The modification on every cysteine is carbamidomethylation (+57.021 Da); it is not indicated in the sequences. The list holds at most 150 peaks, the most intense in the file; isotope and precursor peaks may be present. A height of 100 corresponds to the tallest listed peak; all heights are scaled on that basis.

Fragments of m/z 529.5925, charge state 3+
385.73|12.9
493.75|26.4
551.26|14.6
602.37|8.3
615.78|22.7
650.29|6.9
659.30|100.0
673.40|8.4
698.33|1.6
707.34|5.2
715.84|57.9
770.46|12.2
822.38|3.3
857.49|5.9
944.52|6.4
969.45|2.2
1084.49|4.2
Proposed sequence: GVISEDFNSYGSRR
Confidence in the match: 0.90
Calculated mass: 1585.7485 Da
Bonds covered: 5 of 13
Peak assignments: y8++ (493.75), y9++ (551.26), y10++ (615.78), y11-H2O++ (650.29), y11++ (659.30), y12++ (715.84), y7-NH3+ (822.38), y8-NH3+ (969.45), y9-NH3+ (1084.49)

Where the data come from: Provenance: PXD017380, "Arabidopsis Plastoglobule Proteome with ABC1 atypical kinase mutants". Sample species: Arabidopsis thaliana. Sample details: strain: Col-0; time: 2.5 weeks growth; medium: soil, 16 hour photoperiod. Peptides were produced with trypsin as the protease. Data acquired on Q Exactive.